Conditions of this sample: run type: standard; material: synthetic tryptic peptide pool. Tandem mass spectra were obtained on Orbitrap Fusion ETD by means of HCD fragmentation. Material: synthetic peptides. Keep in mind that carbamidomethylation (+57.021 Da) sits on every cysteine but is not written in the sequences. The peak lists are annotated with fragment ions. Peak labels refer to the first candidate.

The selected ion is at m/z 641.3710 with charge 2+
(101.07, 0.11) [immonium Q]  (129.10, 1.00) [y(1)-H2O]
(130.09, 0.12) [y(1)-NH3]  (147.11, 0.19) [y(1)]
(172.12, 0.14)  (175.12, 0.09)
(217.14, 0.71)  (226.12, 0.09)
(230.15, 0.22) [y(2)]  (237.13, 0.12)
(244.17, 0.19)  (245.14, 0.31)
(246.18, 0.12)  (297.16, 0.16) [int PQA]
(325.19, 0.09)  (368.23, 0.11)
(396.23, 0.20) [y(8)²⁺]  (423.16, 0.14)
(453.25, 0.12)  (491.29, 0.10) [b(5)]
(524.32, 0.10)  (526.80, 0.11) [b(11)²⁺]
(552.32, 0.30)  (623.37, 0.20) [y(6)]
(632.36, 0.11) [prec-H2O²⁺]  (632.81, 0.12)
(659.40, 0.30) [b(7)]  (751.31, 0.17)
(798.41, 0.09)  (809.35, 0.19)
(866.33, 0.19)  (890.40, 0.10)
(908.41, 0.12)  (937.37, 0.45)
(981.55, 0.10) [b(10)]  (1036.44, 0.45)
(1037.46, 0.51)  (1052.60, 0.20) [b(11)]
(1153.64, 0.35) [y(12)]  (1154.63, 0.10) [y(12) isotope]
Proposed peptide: KPAPPPAPPQAT[Dehydrated]K
Probability: 85%
Modifications: dehydration on T12 | Matched intensity: 42% | Bonds covered: 6 of 12 | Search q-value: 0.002 | Precursor neutral mass: 1280.727 Da